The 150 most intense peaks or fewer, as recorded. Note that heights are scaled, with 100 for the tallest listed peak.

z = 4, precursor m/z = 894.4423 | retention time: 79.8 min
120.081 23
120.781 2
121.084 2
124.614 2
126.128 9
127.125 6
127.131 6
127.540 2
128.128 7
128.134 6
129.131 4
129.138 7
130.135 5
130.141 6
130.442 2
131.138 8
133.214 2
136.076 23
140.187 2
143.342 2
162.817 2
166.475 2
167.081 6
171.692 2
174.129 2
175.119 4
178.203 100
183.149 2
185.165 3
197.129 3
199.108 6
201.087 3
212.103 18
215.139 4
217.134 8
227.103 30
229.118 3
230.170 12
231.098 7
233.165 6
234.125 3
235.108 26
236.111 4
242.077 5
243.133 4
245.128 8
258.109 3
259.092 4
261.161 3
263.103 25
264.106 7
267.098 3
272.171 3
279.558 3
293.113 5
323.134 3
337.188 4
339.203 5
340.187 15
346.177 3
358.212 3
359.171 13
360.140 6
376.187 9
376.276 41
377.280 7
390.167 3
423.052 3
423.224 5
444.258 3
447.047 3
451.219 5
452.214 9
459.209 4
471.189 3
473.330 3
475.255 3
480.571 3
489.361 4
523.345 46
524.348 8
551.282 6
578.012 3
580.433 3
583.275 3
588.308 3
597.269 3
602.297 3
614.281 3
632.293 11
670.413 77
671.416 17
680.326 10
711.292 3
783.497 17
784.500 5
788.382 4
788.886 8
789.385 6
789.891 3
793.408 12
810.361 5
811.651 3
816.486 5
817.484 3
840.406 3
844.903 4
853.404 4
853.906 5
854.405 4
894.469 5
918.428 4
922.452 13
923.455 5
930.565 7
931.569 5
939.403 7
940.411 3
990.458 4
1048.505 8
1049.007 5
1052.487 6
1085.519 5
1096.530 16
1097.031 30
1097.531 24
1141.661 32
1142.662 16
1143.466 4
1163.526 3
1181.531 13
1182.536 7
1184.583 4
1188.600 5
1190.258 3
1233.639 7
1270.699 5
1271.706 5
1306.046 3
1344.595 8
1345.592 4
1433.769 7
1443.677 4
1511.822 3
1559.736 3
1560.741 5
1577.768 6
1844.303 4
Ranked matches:
- GSDPPAADVEIEYVTEEPEIYEPNFIFFK(+229.16): 0.99
Precursor mass error: +3.3 ppm
Matched intensity: 47%
Bonds covered: 14 of 28
From protein: Splicing factor 3B subunit 2 (Sf3b2, Q3UJB0)
Protein positions: 342-370
Species: Mus musculus
Stretches of unproven order: G1-D8, V14-I20, P23-N24
Annotated peaks:
376.276,y1+
523.345,y2+
670.413,y3+
783.497,y4+
930.565,y5+
1141.661,y7+
1270.699,y8+
1433.769,y9+
711.292,b8+
810.361,b9+
939.403,b10+
1052.487,b11+
1181.531,b12+
1344.595,b13+
1188.600,y17-H2O++
242.077,b3-H2O+
1163.526,b12-H2O+
258.109,internal AAD
337.188,internal PPAA
340.187,internal PEI
359.171,internal PNF
360.140,internal TEE
390.167,internal YEP
452.214,internal PPAAD
459.209,internal VTEE
551.282,internal PPAADV
583.275,internal PAADVE
632.293,internal PEIYE
120.081,immonium F
136.076,immonium Y
230.170,tag ion
126.128,reporter ion
127.125,reporter ion
127.131,reporter ion
128.128,reporter ion
128.134,reporter ion
129.131,reporter ion
129.138,reporter ion
130.135,reporter ion
130.141,reporter ion
131.138,reporter ion
121.084,immonium F isotope
377.280,y1+ isotope
524.348,y2+ isotope
671.416,y3+ isotope
784.500,y4+ isotope
931.569,y5+ isotope
940.411,b10+ isotope
1142.662,y7+ isotope
1182.536,b12+ isotope
1271.706,y8+ isotope
1345.592,b13+ isotope

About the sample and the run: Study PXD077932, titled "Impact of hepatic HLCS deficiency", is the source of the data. Sample species: Mus musculus. The sample: run type: fraction series; material: liver; genotype: Hlcs floxed; time: 24 h fasted; tmt mix: eGFP-injected control and iCre-injected Hlcs liver knockout; fraction: 15. The proteins had been digested by trypsin. For these measurements the instrument was Orbitrap Fusion Lumos and fragmentation was done by HCD.